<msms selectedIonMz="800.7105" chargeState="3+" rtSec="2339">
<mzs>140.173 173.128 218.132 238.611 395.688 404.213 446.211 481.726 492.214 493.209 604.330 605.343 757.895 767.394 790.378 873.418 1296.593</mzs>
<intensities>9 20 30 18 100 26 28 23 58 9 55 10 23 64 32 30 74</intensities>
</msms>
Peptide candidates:
- TAPDGSPPPAAAAGDEDIYSIDAAK [tentative]
Precursor neutral mass: 2399.110 Da
Peak identities: {"404.213": "y4", "604.330": "y6", "767.394": "y7", "873.418": "b10-H2O", "1296.593": "y12"}

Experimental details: The specimen is from Arabidopsis thaliana. The peptides result from digestion with trypsin.